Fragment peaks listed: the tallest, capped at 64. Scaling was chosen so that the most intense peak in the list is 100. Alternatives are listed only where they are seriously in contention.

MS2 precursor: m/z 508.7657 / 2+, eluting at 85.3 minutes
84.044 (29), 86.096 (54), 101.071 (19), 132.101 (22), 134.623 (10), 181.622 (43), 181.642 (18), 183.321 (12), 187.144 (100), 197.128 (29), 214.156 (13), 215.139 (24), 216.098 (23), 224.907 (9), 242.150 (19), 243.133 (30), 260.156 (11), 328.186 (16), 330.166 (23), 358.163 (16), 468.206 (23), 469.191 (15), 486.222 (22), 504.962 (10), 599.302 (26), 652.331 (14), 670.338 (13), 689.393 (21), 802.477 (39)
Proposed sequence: QLEDIASQL
Confidence: 99%
Mods: none; Molecular formula: C43H73N11O17; Theoretical neutral mass: 1015.5186 Da; Share of listed intensity explained: 50%; Bond coverage: 6 of 8; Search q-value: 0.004; Taxon: Arabidopsis thaliana; Specificity: one end was not made by the enzyme
What each peak is: 132.101 [y1+] | 260.156 [y2+] | 242.150 [b2+] | 486.222 [b4+] | 599.302 [b5+] | 670.338 [b6+] | 243.133 [y2-NH3+] | 330.166 [y3-NH3+] | 468.206 [b4-H2O+] | 469.191 [b4-NH3+] | 652.331 [b6-H2O+] | 101.071 [a1+] | 214.156 [a2+] | 216.098 [internal-SQ] | 84.044 [imm. E-H2O] | 86.096 [imm. L/I]

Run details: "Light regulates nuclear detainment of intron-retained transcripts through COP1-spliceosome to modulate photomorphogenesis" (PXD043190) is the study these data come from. Source species: Arabidopsis thaliana. Peptides were produced with trypsin as the protease. The spectra come from Orbitrap Fusion, and fragmentation was by HCD.